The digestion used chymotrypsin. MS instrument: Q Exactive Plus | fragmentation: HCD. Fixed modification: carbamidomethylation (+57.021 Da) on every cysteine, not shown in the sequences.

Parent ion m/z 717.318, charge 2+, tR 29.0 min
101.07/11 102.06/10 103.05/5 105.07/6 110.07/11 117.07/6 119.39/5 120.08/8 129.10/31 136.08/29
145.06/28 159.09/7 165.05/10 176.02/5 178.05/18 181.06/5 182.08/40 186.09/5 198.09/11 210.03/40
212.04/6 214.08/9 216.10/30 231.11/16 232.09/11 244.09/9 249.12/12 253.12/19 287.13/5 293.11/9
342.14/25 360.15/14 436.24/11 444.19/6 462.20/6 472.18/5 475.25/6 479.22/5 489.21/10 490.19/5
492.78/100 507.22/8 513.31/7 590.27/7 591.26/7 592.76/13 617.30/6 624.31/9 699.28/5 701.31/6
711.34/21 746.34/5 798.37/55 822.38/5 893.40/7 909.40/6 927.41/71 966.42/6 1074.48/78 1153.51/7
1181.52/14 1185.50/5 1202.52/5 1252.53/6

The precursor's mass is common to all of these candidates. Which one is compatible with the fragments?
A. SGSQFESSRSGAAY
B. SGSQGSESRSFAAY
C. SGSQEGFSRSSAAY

Answer: A, SGSQFESSRSGAAY.

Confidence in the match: almost certain
What each peak is:
- immonium Q, 101.07
- immonium E, 102.06
- a2, 117.07
- immonium F, 120.08
- immonium Y, 136.08
- b2, 145.06
- y1, 182.08
- int SQ-H2O, 198.09
- b3-H2O, 214.08
- int SQ, 216.10
- b3, 232.09
- y2, 253.12
- int SGAA, 287.13
- b4-H2O, 342.14
- b4, 360.15
- a5, 479.22
- b5-H2O, 489.21
- b5-NH3, 490.19
- b5, 507.22
- b12++, 591.26
- y11-H2O++, 592.76
- y6, 624.31
- y7, 711.34
- y8, 798.37
- y9-H2O, 909.40
- y9, 927.41
- b9, 966.42
- y10, 1074.48
- b12, 1181.52